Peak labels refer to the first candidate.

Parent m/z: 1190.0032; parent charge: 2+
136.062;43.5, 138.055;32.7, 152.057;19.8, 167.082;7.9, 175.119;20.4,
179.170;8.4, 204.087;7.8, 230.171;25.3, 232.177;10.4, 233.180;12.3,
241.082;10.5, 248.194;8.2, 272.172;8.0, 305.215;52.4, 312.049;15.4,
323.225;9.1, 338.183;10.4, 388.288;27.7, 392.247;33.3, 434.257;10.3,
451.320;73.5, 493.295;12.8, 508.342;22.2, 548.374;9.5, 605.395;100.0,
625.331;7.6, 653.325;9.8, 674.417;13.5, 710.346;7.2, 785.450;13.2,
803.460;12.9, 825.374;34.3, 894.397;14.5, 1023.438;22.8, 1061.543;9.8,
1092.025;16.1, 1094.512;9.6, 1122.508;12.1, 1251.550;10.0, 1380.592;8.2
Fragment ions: 305.215 is cleaved tag; 392.247 is b1; 451.320 is y1; 493.295 is b2; 508.342 is y2; 605.395 is y3; 625.331 is a3; 653.325 is b3; 674.417 is y4-H3PO4; 710.346 is b4; 803.460 is y5-H3PO4; 825.374 is b5; 894.397 is b6-H3PO4; 1023.438 is b7-H3PO4; 1061.543 is y7-H3PO4; 1122.508 is b8-H3PO4; 1251.550 is b9-H3PO4; 1380.592 is b10-H3PO4
Peptide: [TMTpro]-STC[Carbamidomethyl]GDS[Phospho]EVEEES[Phospho]PGK[TMTpro]
Match confidence: 99%
Modifications: a TMTpro tag on the N-terminus, carbamidomethylation on C3, phosphorylation on S6, phosphorylation on S12 and a TMTpro tag on K15
Theoretical neutral mass: 2377.9883 Da
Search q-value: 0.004
Taxon: Mus musculus
Order taken from the database: S6-S12

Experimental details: Sample origin: Mus musculus. Cells were lysed, digested, desalted and labelled with TMT16, then pooled. The pool was separated by high-pH HPLC into 40 fractions concatenated to 20. Phosphopeptides were enriched with TiO2 and analysed on a Q Exactive HF. Sample conditions: run type: fraction series; material: leukemia cells from xenograft; health: CRLF2-rearranged Ph-like B-cell acute lymphoblastic leukemia; treatment: ruxolitinib in vivo; extract: TiO2 phosphopeptide enrichment; mixed channels: ruxolitinib 0, 3, 7, 28, 56 days in two xenograft models; fraction: 5. Enzymatic digestion was performed using trypsin. How were the spectra acquired? On Q Exactive HF, using HCD.